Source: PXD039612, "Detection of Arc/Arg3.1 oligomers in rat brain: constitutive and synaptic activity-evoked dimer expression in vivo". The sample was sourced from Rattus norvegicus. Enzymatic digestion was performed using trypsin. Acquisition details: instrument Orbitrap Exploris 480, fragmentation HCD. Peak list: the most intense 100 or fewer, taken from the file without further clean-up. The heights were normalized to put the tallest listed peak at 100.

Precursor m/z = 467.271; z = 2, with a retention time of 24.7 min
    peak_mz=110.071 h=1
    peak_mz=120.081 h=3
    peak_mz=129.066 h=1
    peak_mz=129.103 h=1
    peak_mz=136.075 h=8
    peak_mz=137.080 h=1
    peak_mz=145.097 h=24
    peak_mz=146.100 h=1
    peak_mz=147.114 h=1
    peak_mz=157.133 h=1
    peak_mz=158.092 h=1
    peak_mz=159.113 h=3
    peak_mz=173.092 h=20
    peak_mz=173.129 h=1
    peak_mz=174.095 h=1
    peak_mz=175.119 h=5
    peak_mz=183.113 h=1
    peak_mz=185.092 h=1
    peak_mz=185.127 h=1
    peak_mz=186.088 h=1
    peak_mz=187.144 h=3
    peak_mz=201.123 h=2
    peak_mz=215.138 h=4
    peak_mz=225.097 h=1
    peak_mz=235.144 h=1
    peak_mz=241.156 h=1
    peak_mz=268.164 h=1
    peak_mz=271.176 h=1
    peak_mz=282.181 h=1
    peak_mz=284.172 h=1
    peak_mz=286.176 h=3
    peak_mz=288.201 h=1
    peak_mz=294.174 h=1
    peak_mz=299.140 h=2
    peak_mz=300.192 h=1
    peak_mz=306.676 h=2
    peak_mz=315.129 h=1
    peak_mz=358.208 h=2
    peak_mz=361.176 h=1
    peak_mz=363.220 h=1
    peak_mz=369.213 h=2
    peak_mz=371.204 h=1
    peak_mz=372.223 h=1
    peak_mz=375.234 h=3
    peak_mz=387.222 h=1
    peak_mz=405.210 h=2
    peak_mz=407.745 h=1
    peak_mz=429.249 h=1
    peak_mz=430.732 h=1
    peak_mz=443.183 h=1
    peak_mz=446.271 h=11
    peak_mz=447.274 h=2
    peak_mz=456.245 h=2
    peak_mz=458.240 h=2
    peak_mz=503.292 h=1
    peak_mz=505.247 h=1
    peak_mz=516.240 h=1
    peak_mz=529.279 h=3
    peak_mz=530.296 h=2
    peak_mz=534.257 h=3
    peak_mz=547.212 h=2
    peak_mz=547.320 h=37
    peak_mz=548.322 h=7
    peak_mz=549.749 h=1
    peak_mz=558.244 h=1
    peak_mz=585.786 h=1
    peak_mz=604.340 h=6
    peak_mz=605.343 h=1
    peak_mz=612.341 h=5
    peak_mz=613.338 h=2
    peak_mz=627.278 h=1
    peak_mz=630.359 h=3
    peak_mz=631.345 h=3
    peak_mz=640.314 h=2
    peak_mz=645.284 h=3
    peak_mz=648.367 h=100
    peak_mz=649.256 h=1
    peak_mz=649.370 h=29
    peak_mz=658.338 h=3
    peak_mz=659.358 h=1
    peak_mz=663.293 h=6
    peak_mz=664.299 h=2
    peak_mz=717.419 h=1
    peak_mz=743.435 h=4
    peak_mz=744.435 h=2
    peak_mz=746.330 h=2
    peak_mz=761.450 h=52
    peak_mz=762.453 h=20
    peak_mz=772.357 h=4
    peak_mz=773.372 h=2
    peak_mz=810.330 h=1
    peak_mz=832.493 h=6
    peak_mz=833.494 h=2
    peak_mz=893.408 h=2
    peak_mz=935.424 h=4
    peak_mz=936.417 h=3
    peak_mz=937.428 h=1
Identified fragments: y1 (175.119); y2 (288.201); y3 (375.234); y4 (446.271); y5 (547.320); y6 (648.367); y7 (761.450); y8 (832.493); b2 (173.092); b3 (286.176); b4 (387.222); y1-NH3 (158.092); y2-NH3 (271.176); y3-NH3 (358.208); y4-NH3 (429.249); y5-NH3 (530.296); y6-H2O (630.359); y6-NH3 (631.345); y7-H2O (743.435); y7-H2O(2+) (372.223); y8-H2O(2+) (407.745); b3-H2O (268.164); b4-H2O (369.213); a2 (145.097); int. AI-CO (157.133); int. AI (185.127); int. IT-CO (187.144); int. IT (215.138); a2 13C (146.100); b2 13C (174.095); y4 13C (447.274); y5 13C (548.322); y6 13C (649.370); y7-H2O 13C (744.435); y7 13C (762.453); y8 13C (833.494)
Proposed peptide: TAITTASIR
Confidence in the match: 99%
Competing matches: n/a
Mods: none; Monoisotopic mass: 932.5291 Da; Cleavages seen: 8 of 8; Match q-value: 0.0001; Protein's organism: Rattus norvegicus; Measured neutral mass: 932.527 Da
Looks chimeric with: ISVYYNEASSHK, 3+, precursor 466.56. Ions: y1 (147.114); b2 (201.123); y2 (284.172); b3 (300.192); y3 (371.204); y7 (772.357); y8 (935.424)